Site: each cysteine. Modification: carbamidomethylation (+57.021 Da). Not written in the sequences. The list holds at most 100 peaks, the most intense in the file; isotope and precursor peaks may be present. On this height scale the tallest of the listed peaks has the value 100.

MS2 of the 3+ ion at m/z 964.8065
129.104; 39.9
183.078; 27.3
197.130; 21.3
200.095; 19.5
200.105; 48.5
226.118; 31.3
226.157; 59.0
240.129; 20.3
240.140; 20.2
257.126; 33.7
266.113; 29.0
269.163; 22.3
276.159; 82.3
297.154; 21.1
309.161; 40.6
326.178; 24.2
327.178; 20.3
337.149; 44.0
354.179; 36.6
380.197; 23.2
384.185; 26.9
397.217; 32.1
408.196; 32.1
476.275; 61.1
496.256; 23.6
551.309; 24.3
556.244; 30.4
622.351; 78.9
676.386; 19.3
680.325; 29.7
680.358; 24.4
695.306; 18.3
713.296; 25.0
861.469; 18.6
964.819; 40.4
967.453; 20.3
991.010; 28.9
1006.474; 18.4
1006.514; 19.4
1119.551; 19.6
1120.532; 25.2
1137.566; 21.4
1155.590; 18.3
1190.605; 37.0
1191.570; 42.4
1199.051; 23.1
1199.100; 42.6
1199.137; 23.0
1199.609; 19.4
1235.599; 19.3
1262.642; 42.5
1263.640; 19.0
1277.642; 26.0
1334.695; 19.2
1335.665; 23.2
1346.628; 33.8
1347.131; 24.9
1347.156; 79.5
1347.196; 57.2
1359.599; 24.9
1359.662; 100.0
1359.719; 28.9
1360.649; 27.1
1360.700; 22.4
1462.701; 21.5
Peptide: AQGPAASAEEPKPVEAPAANSDQTVTVKE (99%)
Molecular formula: C122H198N34O47 | Theoretical neutral mass: 2891.4149 Da | Precursor error: -5.9 ppm | Share of listed intensity explained: 55% | Backbone bonds with an ion: 16 of 28 | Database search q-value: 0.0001 | Protein match: Brain acid soluble protein 1 (BASP1, P80723) | Protein positions: 199-227
Labelled peaks:
| m/z | ion |
|---|---|
| 183.078 | b2-NH3 |
| 197.130 | int PV |
| 200.105 | b2 |
| 226.118 | int GPA |
| 226.157 | int PK |
| 257.126 | b3 |
| 276.159 | y2 |
| 337.149 | b4-NH3 |
| 354.179 | b4 |
| 408.196 | b5-NH3 |
| 476.275 | y4 |
| 496.256 | b6 |
| 556.244 | int PAANSD |
| 676.386 | y6 |
| 680.358 | y13 2+ |
| 964.819 | p 3+ |
| 991.010 | y19 2+ |
| 1006.514 | y9 |
| 1119.551 | b12-H2O |
| 1120.532 | y10 |
| 1137.566 | b12 |
| 1155.590 | y22 2+ |
| 1190.605 | y23-NH3 2+ |
| 1191.570 | y11 |
| 1199.100 | y23 2+ |
| 1199.609 | y23 2+ iso1 |
| 1262.642 | y12 |
| 1263.640 | y12 iso1 |
| 1347.156 | y27 2+ |
| 1359.662 | y13 |
| 1462.701 | b15 |

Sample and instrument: The origin of the sample is Homo sapiens. The enzyme used for digestion was trypsin. Run on TripleTOF 5600.